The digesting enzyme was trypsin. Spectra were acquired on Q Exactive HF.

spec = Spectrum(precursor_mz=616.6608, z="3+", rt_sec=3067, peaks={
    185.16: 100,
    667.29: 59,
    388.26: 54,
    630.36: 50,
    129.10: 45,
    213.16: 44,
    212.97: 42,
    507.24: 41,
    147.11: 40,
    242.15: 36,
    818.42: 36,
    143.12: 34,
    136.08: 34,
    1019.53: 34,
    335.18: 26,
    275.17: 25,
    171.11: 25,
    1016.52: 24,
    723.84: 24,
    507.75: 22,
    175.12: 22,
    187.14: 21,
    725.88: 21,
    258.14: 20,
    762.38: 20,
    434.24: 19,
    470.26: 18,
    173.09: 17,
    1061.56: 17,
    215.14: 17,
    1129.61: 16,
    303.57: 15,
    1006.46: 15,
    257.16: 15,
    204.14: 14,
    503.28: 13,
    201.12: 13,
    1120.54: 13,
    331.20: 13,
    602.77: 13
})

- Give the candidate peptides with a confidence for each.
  {"LVANPSHLEAADPVVMGK": "firm, 99%"}

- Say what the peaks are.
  [(185.16, "a2"), (630.36, "y6"), (129.10, "y1-18"), (213.16, "b2"), (147.11, "y1"), (818.42, "y16^2"), (335.18, "y3"), (1016.52, "y10"), (725.88, "y14^2"), (434.24, "y4"), (1129.61, "y11"), (204.14, "y2")]

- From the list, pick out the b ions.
  b2.

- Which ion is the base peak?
  The signal at m/z 185.16 corresponds to a2, namely the first 2 residues (LV), charge 1+, minus CO.

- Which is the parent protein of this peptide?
  2-oxoglutarate dehydrogenase complex component E1 (OGDH, Q148N0), residues 370 to 387; it is shared, with other genes numbering 1.

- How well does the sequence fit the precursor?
  theoretical_mz=616.6610; error=-0.3 ppm.